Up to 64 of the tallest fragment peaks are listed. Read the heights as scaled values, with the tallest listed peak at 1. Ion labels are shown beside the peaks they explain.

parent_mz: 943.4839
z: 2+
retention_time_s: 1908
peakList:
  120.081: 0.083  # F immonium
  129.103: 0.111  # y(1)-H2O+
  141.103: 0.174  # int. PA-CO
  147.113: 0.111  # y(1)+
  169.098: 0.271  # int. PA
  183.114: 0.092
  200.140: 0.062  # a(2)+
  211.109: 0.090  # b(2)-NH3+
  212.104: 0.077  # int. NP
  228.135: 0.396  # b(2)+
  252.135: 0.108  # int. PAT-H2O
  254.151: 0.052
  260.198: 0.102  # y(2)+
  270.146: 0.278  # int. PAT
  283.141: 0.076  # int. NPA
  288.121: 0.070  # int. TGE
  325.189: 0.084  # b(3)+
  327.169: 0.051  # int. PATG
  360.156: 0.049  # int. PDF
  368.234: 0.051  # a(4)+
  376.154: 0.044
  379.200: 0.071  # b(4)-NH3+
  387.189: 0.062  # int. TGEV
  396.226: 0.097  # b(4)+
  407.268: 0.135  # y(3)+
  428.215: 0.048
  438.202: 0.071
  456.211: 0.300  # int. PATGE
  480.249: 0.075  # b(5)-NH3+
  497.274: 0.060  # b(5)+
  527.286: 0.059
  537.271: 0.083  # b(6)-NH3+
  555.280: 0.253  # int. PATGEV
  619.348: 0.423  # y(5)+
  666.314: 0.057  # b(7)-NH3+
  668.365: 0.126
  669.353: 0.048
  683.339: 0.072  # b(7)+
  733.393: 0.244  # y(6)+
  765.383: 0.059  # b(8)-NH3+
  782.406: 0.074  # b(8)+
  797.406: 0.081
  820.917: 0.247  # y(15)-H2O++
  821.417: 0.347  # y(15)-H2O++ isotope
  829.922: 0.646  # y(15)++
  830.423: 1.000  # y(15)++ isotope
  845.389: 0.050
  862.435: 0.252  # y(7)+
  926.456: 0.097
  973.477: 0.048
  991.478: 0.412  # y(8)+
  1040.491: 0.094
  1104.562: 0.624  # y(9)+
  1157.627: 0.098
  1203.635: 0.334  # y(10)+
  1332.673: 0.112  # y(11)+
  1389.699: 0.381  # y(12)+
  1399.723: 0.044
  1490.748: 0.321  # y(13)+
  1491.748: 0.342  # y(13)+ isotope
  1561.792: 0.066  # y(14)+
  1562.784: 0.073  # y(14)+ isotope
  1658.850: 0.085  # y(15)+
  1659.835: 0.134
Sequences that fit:
1) LNPATGEVLEENPDFLK 99%
Formula: C84H132N20O29
Calculated monoisotopic mass: 1884.9469 Da
Bond coverage: 14 of 16
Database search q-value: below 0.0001
From protein: Elongation factor 1-alpha (tuf, Q6LXI1)
Position in protein: 361-377
Organism: Methanococcus maripaludis

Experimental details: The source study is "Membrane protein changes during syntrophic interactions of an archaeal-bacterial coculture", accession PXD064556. Species listed for the study: Nitratidesulfovibrio vulgaris str. Hildenborough and Methanococcus maripaludis S2. The protease here was trypsin. Fragment spectra were generated by HCD and measured on Orbitrap Exploris 480.